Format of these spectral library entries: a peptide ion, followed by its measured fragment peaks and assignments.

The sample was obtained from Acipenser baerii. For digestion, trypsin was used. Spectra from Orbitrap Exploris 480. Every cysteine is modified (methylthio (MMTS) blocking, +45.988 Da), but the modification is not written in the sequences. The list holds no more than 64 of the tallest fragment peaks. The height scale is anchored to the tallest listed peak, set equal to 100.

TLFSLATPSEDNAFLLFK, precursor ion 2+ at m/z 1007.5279
(1280.65 100) y11
(2014.07 47)
(1381.70 35) y12
(1452.74 34) y13
(1996.06 26)
(215.14 23) b2
(187.14 19) a2
(120.08 18) F immonium
(431.22 15) b4-H2O
(1978.05 9)
(615.35 9) b6-H2O
(874.39 9)
(987.48 8)
(129.10 8)
(1434.72 8) y13-H2O
(294.19 8)
(449.24 8) b4
(544.31 7) b5-H2O
(852.50 7) y7
(1652.85 7) y15
(147.11 7) y1
(362.21 7) b3
(520.33 7)
(330.18 7)
(1183.60 6) y10
(1565.82 6) y14
(667.42 6) y5
(185.13 6)
(397.24 6)
(967.53 6) y8
(1363.69 5) y12-H2O
(235.11 5) internal FS
(857.37 5)
(597.27 5)
(1280.66 5)
(761.31 5)
(1262.63 5) y11-H2O
(526.30 5)
(1586.87 5)
(551.32 5)
(201.12 5)
(698.39 5)
(355.20 5)
(379.24 4)
(1134.55 4)
(407.27 4) y3
(173.11 4)
(502.27 4)
(1096.57 4) y9
(413.22 4)
(1337.67 4)
(744.28 4)
(284.16 4)
(468.28 4)
(1433.75 4)
(569.33 4)
(110.07 4)
(957.43 4)
(1088.52 4)
(438.23 4)
(272.16 3) internal SLA
(846.40 3)
(429.18 3)
(197.13 3)
Confidence in the match: high

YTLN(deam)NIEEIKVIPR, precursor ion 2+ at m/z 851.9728
(1325.74 100) y11
(983.59 76) y8
(1210.72 58) y10
(1096.67 48) y9
(1701.89 42)
(663.37 40) y11^2
(272.17 35) y2
(612.42 35) y5
(1438.83 33) y12
(719.92 31) y12^2
(247.11 30) b2-H2O
(854.55 28)
(725.50 26) y6
(385.26 26) y3
(265.12 26) b2
(237.12 24) a2
(1307.72 21) y11-H2O
(136.08 20) Y immonium
(484.32 18) y4
(175.12 16) y1
(129.10 14)
(343.16 14) internal LN(deam)N
(230.08 14) internal N(deam)N
(192.10 13)
(187.13 12)
(770.44 11) y13^2
(110.07 10)
(360.19 10) b3-H2O
(120.08 9)
(548.84 7) y9^2
(1420.81 7) y12-H2O
(492.29 6) y8^2
(215.14 6) internal TL
(428.24 6)
(159.11 6)
(255.15 5) y2-NH3
(183.13 5)
(1684.92 5)
(965.58 5) y8-H2O
(147.11 5)
(1521.86 5) y13-H2O
(197.13 4) internal TL-H2O
(834.42 4)
(185.09 4)
(202.08 4) internal N(deam)N-CO
(173.12 4)
(315.17 4)
(169.12 3)
(444.21 3) internal TLN(deam)N
(472.21 3) internal N(deam)NIE
(456.25 3) internal LN(deam)NI
(298.14 3)
(204.12 2)
(388.22 2)
(372.18 2) internal IEE
(138.05 2)
Confidence in the match: fairly high